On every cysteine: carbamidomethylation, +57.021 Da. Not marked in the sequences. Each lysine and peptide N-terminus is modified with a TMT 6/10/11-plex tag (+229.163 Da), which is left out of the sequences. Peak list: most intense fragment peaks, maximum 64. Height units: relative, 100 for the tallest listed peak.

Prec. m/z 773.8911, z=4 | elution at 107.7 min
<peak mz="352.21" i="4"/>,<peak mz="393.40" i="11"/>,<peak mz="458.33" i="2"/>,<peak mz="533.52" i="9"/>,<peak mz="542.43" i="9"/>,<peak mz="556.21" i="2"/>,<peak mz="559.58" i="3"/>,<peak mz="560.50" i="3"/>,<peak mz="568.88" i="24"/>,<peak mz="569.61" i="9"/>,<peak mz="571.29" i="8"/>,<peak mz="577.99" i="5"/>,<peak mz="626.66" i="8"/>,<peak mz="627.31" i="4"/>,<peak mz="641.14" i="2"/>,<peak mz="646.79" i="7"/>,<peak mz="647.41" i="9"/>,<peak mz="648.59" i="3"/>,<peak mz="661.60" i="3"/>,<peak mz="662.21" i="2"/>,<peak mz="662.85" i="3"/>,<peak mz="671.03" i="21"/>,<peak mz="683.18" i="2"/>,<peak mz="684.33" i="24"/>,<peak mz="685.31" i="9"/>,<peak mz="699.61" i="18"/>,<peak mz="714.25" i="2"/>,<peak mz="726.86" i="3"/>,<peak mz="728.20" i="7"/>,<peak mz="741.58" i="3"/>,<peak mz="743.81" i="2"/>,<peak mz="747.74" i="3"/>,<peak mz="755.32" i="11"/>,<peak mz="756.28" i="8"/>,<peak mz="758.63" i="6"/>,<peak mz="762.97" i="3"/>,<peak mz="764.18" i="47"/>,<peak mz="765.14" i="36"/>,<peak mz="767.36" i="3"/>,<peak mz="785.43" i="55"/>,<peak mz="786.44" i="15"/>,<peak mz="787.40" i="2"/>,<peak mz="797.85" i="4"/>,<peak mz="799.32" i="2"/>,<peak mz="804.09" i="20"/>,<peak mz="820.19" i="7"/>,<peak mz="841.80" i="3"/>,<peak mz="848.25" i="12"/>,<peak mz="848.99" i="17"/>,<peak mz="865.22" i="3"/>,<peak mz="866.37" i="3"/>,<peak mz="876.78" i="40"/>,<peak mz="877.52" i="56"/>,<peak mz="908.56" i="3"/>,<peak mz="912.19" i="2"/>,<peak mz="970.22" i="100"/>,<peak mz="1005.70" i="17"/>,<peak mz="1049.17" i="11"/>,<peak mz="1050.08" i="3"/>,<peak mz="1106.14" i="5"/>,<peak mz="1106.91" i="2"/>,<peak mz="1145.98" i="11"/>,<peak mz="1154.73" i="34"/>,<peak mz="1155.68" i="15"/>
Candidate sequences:
1. EVIITPNSAWGGEGSLGCGIGYGYLHR [high, 99%]
PTMs: only the fixed ones; Theoretical neutral mass: 3091.5388 Da; Bond coverage: 9 of 26; Protein's organism: Mus musculus; Precursor neutral mass: 3091.535 Da; Residues the ladder does not order: E1-V2, P6-S8, G11-E13, S15-R27
Fragment matches:
y13^2+	726.86
y14^2+	755.32
y17^2+	876.78
y18^2+	970.22
y19^2+	1005.70
y23^3+	804.09
b2	458.33
b3	571.29
b4	684.33
b5	785.43
b5^2+	393.40
b8^2+	542.43
b5-H2O	767.36
b10^2+ or y19^3+	671.03
y20^3+ or b11^2+	699.61
y16^2+ or y7-NH3	848.25
y20^2+ or b19-H2O^2+	1049.17
y22-NH3^2+ or y22-H2O^2+	1145.98
y22^2+ or b9	1154.73
b4 13C	685.31
b5 13C	786.44

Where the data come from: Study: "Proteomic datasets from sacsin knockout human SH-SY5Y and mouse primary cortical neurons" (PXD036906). The sample originates from Mus musculus. Enzymatic digestion was performed using trypsin. The technique used to fragment the peptides was CID. Fragment masses are of low resolution, good to about 0.5 m/z.